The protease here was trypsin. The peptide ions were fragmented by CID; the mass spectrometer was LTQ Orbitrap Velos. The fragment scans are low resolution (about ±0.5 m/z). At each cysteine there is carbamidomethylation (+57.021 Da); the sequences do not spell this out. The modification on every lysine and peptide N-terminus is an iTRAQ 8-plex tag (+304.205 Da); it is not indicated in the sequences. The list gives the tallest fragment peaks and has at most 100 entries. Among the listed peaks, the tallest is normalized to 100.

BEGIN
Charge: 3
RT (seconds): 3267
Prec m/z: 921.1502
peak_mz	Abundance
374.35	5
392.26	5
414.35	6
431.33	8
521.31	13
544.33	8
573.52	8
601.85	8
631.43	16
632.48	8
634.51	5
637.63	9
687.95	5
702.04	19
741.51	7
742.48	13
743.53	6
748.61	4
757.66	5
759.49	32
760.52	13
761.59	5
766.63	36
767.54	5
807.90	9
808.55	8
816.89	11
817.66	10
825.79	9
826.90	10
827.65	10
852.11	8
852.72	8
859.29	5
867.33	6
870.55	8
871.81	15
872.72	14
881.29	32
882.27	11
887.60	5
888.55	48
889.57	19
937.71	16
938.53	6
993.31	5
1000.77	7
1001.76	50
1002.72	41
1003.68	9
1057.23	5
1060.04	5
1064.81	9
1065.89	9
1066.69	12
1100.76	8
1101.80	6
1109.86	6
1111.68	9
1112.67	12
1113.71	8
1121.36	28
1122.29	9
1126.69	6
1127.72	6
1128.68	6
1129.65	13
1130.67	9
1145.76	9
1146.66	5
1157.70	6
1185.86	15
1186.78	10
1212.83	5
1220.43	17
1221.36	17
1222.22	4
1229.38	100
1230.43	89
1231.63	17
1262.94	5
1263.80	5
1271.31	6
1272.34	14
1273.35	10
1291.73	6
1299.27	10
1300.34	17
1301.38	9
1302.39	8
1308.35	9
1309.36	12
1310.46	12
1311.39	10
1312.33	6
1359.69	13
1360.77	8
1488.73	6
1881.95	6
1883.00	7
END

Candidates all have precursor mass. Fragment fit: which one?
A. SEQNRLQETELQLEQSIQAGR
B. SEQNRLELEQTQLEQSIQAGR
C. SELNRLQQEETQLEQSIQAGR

Chosen: C (SELNRLQQEETQLEQSIQAGR). Ion matches (b and y): 19 for A, 21 for B and 30 for C.

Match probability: 99%
Interpreted peaks: b1 392.26, y4-NH3 414.35, y4 431.33, b2 521.31, y5 544.33, b7 2+ 573.52, y6 631.43, y6 isotope 632.48, b3 634.51, b8 2+ 637.63, b9 2+ 702.04, y7-H2O 741.51, y7-NH3 742.48, y7-NH3 isotope 743.53, b4 748.61, b10-H2O 2+ 757.66, y7 759.49, y7 isotope 760.52, b10 2+ 766.63, b11 2+ 816.89, y8-H2O 870.55, b12 2+ 881.29, b5-NH3 887.60, y8 888.55, y8 isotope 889.57, b13 2+ 937.71, y9 or b14 2+ 1001.76, b15-H2O 2+ 1057.23, y18 2+ 1064.81, b16-H2O 2+ 1100.76, b16 2+ 1109.86, y10-H2O 1111.68, y19 2+ 1121.36, b7-H2O 1127.72, y10 1129.65, y10 isotope 1130.67, b7 1145.76, b7 isotope 1146.66, y20 2+ 1185.86, y12 1359.69, y12 isotope 1360.77, y13 1488.73